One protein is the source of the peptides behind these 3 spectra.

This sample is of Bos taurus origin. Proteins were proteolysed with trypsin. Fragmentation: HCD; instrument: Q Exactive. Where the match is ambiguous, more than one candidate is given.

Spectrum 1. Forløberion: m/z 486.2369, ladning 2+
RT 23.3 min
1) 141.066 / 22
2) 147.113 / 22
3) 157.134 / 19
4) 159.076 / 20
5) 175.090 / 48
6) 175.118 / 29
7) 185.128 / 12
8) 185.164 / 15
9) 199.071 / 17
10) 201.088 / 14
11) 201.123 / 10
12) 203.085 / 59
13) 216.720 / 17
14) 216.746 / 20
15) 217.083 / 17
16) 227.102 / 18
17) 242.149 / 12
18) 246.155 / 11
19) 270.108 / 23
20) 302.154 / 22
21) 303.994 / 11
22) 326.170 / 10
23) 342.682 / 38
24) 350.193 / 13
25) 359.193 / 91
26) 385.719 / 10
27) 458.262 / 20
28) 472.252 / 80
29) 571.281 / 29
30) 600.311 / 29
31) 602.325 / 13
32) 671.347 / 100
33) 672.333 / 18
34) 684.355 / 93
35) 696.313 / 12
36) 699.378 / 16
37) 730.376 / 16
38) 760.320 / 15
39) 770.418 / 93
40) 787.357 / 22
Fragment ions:
  147.113 y1
  359.193 y3
  458.262 y4
  684.355 y6
  342.682 y6++
  159.076 b2
  141.066 b2-H2O
  270.108 b3-H2O
  326.170 int. PEV
Peptide candidates: {"ASEPEVPDK": "99%"}

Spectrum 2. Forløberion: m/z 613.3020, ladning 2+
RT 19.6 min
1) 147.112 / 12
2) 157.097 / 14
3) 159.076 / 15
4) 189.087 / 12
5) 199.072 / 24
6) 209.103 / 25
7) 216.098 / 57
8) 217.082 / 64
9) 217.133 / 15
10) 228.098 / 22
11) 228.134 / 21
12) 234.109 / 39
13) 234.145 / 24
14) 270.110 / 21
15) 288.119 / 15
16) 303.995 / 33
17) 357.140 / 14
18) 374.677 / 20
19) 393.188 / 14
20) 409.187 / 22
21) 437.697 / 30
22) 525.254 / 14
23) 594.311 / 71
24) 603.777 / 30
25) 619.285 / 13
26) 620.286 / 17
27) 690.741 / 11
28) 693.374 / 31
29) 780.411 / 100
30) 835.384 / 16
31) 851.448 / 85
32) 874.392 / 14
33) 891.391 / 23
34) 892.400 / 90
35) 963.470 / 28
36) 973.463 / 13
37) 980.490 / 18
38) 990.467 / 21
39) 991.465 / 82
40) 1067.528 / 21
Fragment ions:
  147.112 y1
  234.145 y2
  594.311 y6
  693.374 y7
  780.411 y8
  851.448 y9
  980.490 y10
  1067.528 y11
  159.076 b2
  963.470 y10-NH3
  525.254 y11-H2O++
  228.098 b3-H2O
  357.140 b4-H2O
  270.110 int. SEA-H2O
  288.119 int. SEA
Peptide candidates: {"ASSEASVSSSVSK": "99%"}

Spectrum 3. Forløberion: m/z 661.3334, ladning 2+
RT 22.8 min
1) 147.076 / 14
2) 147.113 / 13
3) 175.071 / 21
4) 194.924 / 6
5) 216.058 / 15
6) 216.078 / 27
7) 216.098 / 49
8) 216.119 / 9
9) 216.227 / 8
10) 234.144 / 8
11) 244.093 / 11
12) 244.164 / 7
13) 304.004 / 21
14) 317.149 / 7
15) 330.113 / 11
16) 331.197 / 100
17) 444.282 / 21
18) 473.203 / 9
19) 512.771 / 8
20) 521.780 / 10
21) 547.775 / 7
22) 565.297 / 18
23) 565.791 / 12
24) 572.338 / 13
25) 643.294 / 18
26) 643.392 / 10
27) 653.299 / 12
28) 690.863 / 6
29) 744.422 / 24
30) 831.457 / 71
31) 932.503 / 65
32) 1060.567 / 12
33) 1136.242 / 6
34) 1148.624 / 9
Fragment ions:
  147.113 y1
  234.144 y2
  331.197 y3
  444.282 y4
  572.338 y5
  744.422 y7
  831.457 y8
  932.503 y9
  1060.567 y10
  175.071 b2
  521.780 y10-H2O++
  565.297 y11-H2O++
  565.791 y11-NH3++
  244.093 b3-H2O
  473.203 b5-H2O
  147.076 a2
  216.098 int. SQ
Peptide candidates: {"SSSQTSTAQLPSK": "99%"}

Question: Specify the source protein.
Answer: CDKN2A interacting protein (CDKN2AIP, F1MTI2).

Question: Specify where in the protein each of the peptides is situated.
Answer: ASEPEVPDK (395-403), ASSEASVSSSVSK (489-501), SSSQTSTAQLPSK (565-577).

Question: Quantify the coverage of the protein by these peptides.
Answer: They cover 35 of 746 residues (5%).